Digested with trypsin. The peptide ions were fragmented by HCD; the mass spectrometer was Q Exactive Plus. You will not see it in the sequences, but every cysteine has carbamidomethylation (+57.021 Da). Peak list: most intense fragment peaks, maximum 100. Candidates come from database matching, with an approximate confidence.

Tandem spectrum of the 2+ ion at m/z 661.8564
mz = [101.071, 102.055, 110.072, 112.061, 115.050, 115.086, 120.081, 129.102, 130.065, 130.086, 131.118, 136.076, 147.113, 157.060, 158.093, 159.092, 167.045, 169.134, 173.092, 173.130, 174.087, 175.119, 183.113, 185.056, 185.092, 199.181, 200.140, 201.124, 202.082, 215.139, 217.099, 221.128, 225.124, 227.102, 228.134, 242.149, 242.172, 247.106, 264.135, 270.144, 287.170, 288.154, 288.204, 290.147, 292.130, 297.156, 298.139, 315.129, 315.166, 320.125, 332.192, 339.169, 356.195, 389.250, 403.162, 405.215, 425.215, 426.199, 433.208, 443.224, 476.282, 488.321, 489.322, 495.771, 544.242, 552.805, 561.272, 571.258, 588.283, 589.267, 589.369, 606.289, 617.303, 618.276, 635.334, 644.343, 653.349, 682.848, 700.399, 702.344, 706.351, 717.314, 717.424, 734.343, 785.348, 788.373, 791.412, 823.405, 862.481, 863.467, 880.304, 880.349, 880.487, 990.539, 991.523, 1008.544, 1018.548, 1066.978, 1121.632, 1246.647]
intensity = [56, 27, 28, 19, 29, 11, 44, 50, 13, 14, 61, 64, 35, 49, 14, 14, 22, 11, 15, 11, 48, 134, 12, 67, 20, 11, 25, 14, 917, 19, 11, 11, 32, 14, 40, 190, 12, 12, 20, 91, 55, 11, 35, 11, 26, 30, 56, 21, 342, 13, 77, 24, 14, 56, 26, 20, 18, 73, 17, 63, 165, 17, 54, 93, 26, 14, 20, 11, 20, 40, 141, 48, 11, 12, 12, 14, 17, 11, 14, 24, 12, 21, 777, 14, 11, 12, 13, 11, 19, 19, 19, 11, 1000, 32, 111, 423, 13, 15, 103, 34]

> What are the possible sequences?
SNLQYGALSTLR
How sure: 99%

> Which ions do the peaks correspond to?
- y8, 880.49
- b2, 202.08
- y7, 717.42
- y9, 1008.54
- b3, 315.17
- int(LQ), 242.15
- y4, 476.28
- y5, 589.37
- y1, 175.12
- y9-17, 991.52
- y10, 1121.63
- y9-18^2+, 495.77
- b4-17, 426.20
- b2-17, 185.06
- Imm-Y, 136.08
- b4, 443.22
- b3-17, 298.14
- Imm-Q, 101.07
- y3, 389.25
- a3, 287.17
- a2, 174.09
- b5, 606.29
- int(NL), 228.13
- b5-17, 589.27
- y2, 288.20
- y9-18, 990.54
- b3-18, 297.16
- int(QY), 292.13
- int(NL-28), 200.14
- b7-17, 717.31
- int(LQY), 405.22
- int(QY-28), 264.14
- int(TL), 215.14
- y8-17, 863.47
- y8-18, 862.48
- b4-18, 425.22
- precursor-17^2+, 653.35
- y7-17, 700.40
- b7, 734.34
- y10-17^2+, 552.81
- y1-17, 158.09
- int(LS), 201.12
- int(NLQ), 356.20
- int(LS-18), 183.11
- a7, 706.35
- int(LS-28), 173.13

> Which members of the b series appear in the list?
b2, b3, b4, b5 and b7.

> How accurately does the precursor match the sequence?
Theoretical m/z 661.8568; mass error -0.6 ppm.

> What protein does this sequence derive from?
SH3 domain-containing protein (AXG93_909s1190, A0A176VEG8), residues 265 to 276.